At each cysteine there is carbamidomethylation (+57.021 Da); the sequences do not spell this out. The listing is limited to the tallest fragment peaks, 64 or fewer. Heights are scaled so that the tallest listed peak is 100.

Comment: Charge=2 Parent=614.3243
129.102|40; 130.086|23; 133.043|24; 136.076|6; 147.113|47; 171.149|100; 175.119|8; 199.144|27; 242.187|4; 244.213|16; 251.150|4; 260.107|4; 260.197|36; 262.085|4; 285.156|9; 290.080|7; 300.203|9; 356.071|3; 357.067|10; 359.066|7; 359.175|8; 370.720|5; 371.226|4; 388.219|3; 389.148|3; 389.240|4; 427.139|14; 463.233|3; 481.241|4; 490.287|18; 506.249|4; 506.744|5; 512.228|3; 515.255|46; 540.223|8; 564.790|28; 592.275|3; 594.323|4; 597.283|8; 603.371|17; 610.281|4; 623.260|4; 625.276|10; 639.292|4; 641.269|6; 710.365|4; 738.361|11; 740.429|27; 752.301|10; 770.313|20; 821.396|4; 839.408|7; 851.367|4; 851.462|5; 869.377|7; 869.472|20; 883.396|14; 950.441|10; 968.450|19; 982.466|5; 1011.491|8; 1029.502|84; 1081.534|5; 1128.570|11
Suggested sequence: VVCEHLTELK 99%
PTMs: only the fixed ones; Formula: C53H90N14O17S; Theoretical neutral mass: 1226.6329 Da; Intensity explained: 82%; Source protein: Aminopeptidase (EHI_008380, C4M0L4); Protein's organism: Entamoeba histolytica
Peak annotations:
171.15: a2
1029.50: y8
147.11: y1
515.26: y8^2+
129.10: y1-H2O
260.20: y2
564.79: y9^2+
199.14: b2
740.43: y6
133.04: Imm-C(cam)
130.09: y1-NH3
869.47: y7
968.45: b8
490.29: y4
603.37: y5
427.14: internal CEH
738.36: b6
1128.57: y9
950.44: b8-H2O
625.28: b5
540.22: internal CEHL
359.18: b3
1011.49: y8-H2O
597.28: a5
839.41: b7
290.08: internal CE
506.74: y8-NH3^2+
370.72: y6^2+
1081.53: b9
851.46: y7-H2O
710.37: a6
481.24: internal EHLT
242.19: y2-H2O
371.23: y3-H2O
506.25: y8-H2O^2+
262.09: internal CE-CO
260.11: internal VC
251.15: internal HL
389.24: y3
821.40: b7-H2O
389.15: internal VCE

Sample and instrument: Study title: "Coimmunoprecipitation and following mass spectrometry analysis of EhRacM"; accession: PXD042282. The sample under study is from Entamoeba histolytica HM-1:IMSS. Sample conditions: strain: HM-1:IMSS; material: trophozoites; genotype: empty vector (pEhEx-HA mock); treatment: DSP crosslinking; medium: BIS medium; extract: anti-HA co-immunoprecipitation eluate. Proteolysis: trypsin. Which instrument? Orbitrap Fusion Lumos.